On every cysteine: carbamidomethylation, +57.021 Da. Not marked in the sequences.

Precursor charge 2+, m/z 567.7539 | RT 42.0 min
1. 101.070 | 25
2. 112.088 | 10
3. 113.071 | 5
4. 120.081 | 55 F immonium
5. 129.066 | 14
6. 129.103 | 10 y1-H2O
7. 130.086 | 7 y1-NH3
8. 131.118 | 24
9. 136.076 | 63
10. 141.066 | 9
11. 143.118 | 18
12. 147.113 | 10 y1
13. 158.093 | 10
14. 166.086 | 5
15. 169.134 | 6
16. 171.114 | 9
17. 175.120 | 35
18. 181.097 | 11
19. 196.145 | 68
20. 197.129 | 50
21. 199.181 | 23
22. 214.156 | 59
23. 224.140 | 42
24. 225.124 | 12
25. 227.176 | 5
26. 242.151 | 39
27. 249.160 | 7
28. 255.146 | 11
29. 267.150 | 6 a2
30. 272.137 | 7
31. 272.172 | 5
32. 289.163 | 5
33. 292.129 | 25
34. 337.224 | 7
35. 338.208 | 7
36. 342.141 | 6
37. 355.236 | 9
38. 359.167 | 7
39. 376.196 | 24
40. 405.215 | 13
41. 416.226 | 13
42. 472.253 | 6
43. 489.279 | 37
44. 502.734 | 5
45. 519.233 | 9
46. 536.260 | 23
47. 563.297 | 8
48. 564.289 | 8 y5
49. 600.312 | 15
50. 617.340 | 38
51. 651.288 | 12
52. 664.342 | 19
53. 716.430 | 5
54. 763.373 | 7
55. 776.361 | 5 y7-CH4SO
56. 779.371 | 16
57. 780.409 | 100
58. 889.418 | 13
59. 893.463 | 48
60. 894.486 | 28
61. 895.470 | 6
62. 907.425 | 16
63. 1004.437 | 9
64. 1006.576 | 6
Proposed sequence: FFM(+15.99)ELSGCK (confidence 90%)
Chemical formula: C50H75N11O15S2; Theoretical neutral mass: 1133.4886 Da; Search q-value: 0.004; From protein: PNPLA domain-containing protein (HMPREF9195_01885, A0AA87NPR4); Location: 113-121; Precursor neutral mass: 1133.493 Da; Stretches of unproven order: F1-E4, L5-C8
Likely co-fragmented peptide: LLQDTFGSPR [z=2] - y1 175.120, b2 227.176, y2 272.172, b3 355.236, y4 416.226, y5 563.297, y6 664.342, y7 779.371, y8 907.425

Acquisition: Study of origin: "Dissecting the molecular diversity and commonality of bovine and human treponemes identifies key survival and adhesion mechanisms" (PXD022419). Conditions of this sample: organism: Treponema sp. T19; material: cell pellet. Digestion of the proteins employed trypsin. Instrument = Q Exactive.